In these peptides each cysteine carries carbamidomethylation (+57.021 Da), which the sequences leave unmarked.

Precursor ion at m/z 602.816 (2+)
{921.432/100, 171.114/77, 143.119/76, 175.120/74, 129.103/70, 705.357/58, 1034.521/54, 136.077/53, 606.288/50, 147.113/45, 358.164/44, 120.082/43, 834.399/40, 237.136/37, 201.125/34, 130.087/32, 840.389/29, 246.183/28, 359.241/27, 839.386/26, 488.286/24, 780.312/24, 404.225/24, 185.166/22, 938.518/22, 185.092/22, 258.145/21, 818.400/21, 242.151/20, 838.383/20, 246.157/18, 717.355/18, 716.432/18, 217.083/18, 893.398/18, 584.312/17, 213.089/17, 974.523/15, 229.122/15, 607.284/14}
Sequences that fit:
- AVLSEVSDQTR (prob. 0.99)
Calculated mass: 1203.6095 Da
Intensity explained: 40%
Bonds covered: 7 of 10
Observed mass: 1203.617 Da
Residues whose order the peaks leave open: A1-V2, S7-D8, Q9-T10
Fragment assignments: 175.120 is y1 +R | 404.225 is y3 +QT | 606.288 is y5 +SD | 705.357 is y6 +V | 834.399 is y7 +E | 921.432 is y8 +S | 1034.521 is y9 +L | 171.114 is b2 +AV | 143.119 is a2

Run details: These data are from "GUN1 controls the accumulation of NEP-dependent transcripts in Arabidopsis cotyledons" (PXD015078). Species of origin: Arabidopsis thaliana. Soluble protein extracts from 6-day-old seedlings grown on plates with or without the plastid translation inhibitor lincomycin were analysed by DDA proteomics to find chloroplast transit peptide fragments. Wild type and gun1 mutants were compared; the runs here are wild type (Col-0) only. Experimental condition: strain: Col-0; genotype: wild type; material: seedlings (cotyledons); treatment: lincomycin; time: 6 days after sowing; extract: soluble protein fraction. Digestion of the proteins employed trypsin. Measured on Q Exactive.